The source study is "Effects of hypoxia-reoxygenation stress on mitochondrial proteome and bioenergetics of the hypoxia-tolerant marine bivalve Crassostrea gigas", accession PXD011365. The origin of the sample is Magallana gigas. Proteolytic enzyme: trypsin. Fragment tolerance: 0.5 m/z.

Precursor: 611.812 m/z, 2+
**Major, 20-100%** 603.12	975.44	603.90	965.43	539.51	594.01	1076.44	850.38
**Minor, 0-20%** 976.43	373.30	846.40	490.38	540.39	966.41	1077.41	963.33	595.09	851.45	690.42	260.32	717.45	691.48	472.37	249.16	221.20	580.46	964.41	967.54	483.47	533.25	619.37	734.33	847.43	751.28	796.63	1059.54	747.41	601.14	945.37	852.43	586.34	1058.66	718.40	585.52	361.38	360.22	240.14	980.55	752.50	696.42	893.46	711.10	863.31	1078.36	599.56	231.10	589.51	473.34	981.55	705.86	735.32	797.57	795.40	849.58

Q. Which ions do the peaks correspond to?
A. y2 +IK 260.32 | y4 +VI 472.37 | y5 +M[Oxidation] 619.37 | y6 +A 690.42 | y8 +DC[Carbamidomethyl] 965.43 | b5 533.25 | b7 +AM[Oxidation] 751.28 | b9 +VI 963.33 | b10 +I 1076.44 | b3-H2O 240.14 | b6-H2O 586.34 | b9-H2O 945.37 | y3 or b4 373.30 | b8 or y7 850.38 | prec-H2O(2+) 603.12 | b9 iso1 964.41 | y8 iso1 966.41 | b10 iso1 1077.41

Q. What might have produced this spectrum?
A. GSLDC[Carbamidomethyl]AM[Oxidation]VIIK
Conf.: firm, 99%

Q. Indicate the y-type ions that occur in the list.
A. y2, y4, y5, y6 and y8.

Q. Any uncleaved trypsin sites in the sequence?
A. No.

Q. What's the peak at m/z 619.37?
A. Assignment for m/z 619.37: y5, i.e. the last 5 residues (MVIIK), charge 1+.

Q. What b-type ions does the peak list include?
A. b5, b7, b9 and b10.